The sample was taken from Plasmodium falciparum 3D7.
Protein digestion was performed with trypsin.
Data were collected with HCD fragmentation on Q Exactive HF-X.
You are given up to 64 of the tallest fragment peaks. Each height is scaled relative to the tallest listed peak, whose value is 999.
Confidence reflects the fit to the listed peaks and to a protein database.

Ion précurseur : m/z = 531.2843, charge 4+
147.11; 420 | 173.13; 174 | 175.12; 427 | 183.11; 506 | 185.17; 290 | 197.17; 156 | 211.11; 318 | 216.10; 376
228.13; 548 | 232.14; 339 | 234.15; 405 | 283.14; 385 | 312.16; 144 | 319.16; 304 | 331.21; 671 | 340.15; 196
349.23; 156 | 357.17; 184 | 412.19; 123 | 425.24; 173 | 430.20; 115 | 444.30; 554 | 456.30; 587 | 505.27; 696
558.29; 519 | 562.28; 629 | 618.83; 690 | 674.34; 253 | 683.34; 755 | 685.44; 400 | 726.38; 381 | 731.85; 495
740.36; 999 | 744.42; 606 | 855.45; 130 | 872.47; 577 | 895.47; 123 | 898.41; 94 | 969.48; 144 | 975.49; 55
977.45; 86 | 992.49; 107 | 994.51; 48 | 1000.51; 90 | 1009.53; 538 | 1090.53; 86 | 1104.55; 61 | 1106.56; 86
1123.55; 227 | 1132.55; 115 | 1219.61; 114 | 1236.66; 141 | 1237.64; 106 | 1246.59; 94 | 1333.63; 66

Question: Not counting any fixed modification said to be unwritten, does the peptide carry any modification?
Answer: None to report.

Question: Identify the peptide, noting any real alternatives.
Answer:
#1 KIDNSLNTNIHQYHIVGR (0.99)

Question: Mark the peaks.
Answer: 175.12 -> y1, 232.14 -> y2, 331.21 -> y3, 444.30 -> y4, 505.27 -> y8++, 558.29 -> b5, 618.83 -> y10++, 726.38 -> y12++, 744.42 -> y6, 855.45 -> y7-NH3, 872.47 -> y7, 992.49 -> y8-NH3, 1000.51 -> b9, 1009.53 -> y8, 1236.66 -> y10

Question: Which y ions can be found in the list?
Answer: y1, y2, y3, y4, y6, y7, y8, y10 and y12.

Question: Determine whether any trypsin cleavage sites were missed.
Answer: Yes, 1: after K1.